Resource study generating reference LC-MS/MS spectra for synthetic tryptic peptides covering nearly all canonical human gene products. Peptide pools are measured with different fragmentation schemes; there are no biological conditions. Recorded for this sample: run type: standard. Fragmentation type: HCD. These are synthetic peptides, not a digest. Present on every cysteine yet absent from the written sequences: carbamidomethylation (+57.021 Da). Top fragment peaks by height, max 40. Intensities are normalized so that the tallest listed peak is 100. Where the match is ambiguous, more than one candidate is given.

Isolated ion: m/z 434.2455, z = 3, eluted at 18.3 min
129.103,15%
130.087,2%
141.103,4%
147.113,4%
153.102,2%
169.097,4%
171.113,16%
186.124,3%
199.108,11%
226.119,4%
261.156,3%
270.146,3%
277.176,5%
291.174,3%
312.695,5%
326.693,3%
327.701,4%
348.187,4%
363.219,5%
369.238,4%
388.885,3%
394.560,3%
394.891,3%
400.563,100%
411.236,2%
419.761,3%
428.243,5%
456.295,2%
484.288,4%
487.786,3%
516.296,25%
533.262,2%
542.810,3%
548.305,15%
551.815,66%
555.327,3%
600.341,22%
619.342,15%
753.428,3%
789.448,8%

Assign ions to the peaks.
{"129.103": "y1-H2O", "130.087": "y1-NH3", "141.103": "internal PA-CO", "147.113": "y1", "169.097": "internal PA", "171.113": "a2", "186.124": "internal GK", "199.108": "b2", "226.119": "internal PAG", "261.156": "y2", "270.146": "b3", "348.187": "y3", "400.563": "y13 3+", "411.236": "internal PAGGK", "428.243": "prec-H2O 3+", "487.786": "y10 2+", "516.296": "y11 2+", "542.810": "y12-H2O 2+", "548.305": "y5", "551.815": "y12 2+", "600.341": "y13 2+", "619.342": "y6", "753.428": "b9", "789.448": "y8"}

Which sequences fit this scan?
TPAGGKGLALSSNK (very high, 99%)